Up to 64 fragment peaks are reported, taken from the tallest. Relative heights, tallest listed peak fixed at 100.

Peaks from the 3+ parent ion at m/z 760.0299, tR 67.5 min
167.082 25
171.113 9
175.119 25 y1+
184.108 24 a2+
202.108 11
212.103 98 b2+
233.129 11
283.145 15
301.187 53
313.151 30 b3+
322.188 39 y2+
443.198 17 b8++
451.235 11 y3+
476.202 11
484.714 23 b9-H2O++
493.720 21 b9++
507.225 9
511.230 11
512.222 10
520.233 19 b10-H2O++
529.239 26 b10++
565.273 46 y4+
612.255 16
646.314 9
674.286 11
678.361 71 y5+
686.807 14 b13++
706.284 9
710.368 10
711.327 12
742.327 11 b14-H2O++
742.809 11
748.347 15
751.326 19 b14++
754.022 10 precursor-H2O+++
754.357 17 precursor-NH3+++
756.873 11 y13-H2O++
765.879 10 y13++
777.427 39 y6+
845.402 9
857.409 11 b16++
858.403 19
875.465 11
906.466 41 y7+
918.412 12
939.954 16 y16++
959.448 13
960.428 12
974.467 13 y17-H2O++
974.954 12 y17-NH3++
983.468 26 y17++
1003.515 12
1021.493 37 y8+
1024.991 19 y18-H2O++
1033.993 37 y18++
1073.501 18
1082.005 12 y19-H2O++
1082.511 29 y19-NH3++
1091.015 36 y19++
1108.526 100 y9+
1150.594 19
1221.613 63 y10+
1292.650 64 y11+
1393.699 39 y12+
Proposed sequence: PNTSFSNHTALSDEVLNEFR - 0.99
Modifications: none
Calculated mass: 2277.0662 Da
Cleavages seen: 17 of 19
Observed mass: 2277.068 Da
Probably co-isolated: TPTAFQLENFAPGK (2+, m/z 760.89): 301.187 [y3+] | 875.465 [y8+] | 1003.515 [y9+] | 1150.594 [y10+]

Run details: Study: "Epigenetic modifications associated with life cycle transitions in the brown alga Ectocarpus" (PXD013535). The sample was taken from Ectocarpus siliculosus. Experimental condition: strain: Ec32; material: histones from isolated nuclei; extract: acid-extracted histones, SDS-PAGE gel band, protease digest. Cleavage enzyme: trypsin. Fragmentation by HCD; spectra measured on Q Exactive HF-X.